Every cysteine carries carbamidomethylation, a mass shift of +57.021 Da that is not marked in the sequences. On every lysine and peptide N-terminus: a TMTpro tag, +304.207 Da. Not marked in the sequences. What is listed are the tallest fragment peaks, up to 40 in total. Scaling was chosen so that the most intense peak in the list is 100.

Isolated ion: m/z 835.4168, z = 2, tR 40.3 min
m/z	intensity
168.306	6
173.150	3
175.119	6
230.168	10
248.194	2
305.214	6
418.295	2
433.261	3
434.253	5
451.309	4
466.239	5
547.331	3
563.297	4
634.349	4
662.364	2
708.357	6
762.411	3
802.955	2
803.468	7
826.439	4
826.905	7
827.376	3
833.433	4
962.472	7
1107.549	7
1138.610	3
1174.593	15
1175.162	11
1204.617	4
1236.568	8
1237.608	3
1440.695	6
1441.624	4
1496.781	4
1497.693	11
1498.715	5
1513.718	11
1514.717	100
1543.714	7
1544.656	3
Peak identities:
y(1)+	175.12
y(3)+	466.24
y(5)+	708.36
y(9)+	1107.55
y(10)+	1236.57
b(1)+	434.25
b(2)+	563.30
b(3)+	634.35
b(5)+	833.43
b(6)+	962.47
b(8)+	1204.62
p-NH3++	826.91
intact tag	305.21
Putative IDs: {"EEAQAEIEQYR": "high, 99%"}
Modifications: only the fixed ones
Mass error: -5.3 ppm
Matched intensity: 23%
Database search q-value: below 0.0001
Species: Homo sapiens
Observed mass: 1668.819 Da

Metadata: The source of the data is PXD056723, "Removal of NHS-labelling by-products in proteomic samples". The study covers Homo sapiens and Bos taurus. Sample details: strain: Expi293; material: cell line tryptic peptides; treatment: Tris quench. The peptides come from proteins digested with trypsin. The peptide ions were fragmented by HCD; the mass spectrometer was Orbitrap Ascend.